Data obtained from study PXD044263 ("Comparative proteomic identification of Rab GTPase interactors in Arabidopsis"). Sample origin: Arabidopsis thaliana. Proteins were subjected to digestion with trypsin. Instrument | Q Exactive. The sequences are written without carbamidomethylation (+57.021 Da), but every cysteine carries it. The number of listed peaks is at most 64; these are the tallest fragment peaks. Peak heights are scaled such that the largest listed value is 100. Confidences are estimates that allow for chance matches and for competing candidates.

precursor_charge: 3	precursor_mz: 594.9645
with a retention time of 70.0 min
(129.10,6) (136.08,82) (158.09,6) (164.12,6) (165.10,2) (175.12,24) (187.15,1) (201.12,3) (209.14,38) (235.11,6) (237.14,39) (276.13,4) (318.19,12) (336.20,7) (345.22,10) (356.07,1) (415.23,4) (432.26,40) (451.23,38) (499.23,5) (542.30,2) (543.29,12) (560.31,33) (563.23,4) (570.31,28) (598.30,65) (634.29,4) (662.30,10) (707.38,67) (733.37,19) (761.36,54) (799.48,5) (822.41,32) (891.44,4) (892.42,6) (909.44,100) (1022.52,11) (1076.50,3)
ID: HVVDFYISDFQSGLR (confidence 99%)
Formula: C82H119N21O24
Theoretical neutral mass: 1781.8737 Da
Mass error: -1.1 ppm
Fragment annotation: 175.12 y(1); 345.22 y(3); 432.26 y(4); 560.31 y(5); 707.38 y(6); 822.41 y(7); 909.44 y(8); 1022.52 y(9); 237.14 b(2); 336.20 b(3); 451.23 b(4); 598.30 b(5); 761.36 b(6); 1076.50 b(9); 158.09 y(1)-NH3; 415.23 y(4)-NH3; 542.30 y(5)-H2O; 543.29 y(5)-NH3; 891.44 y(8)-H2O; 892.42 y(8)-NH3; 318.19 b(3)-H2O; 209.14 a(2); 570.31 a(5); 733.37 a(6); 201.12 int(IS); 276.13 int(FQ); 136.08 immonium Y